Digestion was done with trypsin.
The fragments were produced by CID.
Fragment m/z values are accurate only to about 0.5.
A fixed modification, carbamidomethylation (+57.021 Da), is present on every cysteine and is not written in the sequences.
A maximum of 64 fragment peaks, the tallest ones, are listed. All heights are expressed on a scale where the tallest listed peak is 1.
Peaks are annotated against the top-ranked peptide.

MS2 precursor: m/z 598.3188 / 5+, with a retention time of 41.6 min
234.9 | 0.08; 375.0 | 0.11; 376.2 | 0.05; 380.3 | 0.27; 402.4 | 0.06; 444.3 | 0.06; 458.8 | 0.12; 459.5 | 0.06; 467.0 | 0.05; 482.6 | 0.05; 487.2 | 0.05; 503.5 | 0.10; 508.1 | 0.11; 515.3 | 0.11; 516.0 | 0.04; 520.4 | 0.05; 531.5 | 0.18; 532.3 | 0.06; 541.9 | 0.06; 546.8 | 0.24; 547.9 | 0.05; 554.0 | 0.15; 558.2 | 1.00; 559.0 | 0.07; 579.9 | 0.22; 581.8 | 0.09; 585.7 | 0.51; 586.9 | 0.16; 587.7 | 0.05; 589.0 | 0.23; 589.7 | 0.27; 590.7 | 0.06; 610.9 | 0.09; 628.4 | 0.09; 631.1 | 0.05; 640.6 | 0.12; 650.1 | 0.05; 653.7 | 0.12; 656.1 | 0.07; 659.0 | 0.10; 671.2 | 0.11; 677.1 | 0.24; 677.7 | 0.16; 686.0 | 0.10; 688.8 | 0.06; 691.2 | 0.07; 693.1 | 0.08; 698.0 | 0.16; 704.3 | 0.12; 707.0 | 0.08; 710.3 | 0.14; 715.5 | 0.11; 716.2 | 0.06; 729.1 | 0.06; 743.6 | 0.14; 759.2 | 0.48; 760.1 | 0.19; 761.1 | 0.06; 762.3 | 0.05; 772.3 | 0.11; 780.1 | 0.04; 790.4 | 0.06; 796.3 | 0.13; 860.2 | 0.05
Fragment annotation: y15 3+ (558.2); y16-H2O 3+ (585.7); y7 (759.2); y7 2+ (380.3); b10 2+ (579.9); y7 isotope (760.1); y10 2+ (554.0); b19 3+ (710.3); b8 2+ (458.8); b6 (704.3); b9 2+ or b14 3+ (515.3); b14 2+ (772.3); b13 2+ (715.5); b12 2+ (659.0); y17 3+ or y11 2+ (610.9); y14 2+ (780.1)
Sequence: SLNDHHVLLEGTLLKPNM[+15.9949]VTPGSENKK
Assignment confidence: secure, 99%
Theoretical neutral mass: 2986.5546 Da | Bonds covered: 9 of 26 | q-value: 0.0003